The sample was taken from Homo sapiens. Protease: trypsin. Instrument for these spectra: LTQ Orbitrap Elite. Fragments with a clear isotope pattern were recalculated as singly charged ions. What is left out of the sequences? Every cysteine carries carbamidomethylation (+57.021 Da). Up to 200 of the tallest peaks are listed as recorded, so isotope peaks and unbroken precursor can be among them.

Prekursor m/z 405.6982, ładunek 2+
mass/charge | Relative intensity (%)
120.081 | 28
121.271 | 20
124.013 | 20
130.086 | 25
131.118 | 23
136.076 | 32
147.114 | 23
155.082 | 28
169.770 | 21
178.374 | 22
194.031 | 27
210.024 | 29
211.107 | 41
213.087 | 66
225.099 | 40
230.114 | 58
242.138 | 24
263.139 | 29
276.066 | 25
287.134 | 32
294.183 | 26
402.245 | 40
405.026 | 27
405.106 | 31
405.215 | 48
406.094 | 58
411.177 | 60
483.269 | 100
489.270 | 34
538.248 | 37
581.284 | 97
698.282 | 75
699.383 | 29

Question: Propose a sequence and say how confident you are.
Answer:
#1 SHWLGPN (high, 90%)

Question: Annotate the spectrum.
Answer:
y2: 230.114
y3: 287.134
b2: 225.099
b3: 411.177
b5: 581.284
y2-NH3: 213.087

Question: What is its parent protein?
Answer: AMP deaminase 2 (AMPD2, Q01433), residues 759 to 765.

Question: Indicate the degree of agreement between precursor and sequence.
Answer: Expected m/z 405.6983; deviation -0.2 ppm.

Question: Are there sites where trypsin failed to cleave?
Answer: No missed sites.